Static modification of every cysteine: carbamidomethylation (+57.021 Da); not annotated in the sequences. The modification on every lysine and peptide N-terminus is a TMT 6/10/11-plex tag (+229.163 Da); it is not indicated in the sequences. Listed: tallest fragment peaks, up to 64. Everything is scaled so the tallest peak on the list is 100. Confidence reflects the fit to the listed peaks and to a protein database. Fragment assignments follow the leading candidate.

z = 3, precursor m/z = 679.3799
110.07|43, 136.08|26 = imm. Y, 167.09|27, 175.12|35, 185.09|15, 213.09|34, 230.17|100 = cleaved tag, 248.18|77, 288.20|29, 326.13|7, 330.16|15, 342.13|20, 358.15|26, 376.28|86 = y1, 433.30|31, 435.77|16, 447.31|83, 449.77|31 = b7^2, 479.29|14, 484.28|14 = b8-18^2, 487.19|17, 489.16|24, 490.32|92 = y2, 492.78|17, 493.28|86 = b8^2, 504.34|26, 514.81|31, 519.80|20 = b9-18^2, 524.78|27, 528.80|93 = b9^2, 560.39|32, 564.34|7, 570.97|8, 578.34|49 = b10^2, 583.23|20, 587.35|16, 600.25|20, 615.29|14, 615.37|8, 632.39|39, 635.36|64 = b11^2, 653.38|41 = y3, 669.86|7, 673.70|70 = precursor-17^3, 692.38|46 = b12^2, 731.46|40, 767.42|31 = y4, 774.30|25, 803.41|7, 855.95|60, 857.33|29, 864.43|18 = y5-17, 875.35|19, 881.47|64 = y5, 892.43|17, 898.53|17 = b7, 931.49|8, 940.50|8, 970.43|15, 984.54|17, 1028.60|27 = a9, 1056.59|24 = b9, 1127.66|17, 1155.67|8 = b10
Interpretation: RVGGGLESAVNNYNK 0.99
Formula: C82[13C]8H148N24[15N]2O27 | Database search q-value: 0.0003

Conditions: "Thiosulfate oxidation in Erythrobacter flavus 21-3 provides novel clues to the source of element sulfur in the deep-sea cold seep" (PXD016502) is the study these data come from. This sample is of Qipengyuania flava origin. Sample details: strain: 21-3; genome: CP032228; material: cells; genotype: wild type; medium: 2216E marine broth in artificial seawater. The protease here was trypsin. Note that the data were acquired on Q Exactive Plus with HCD fragmentation.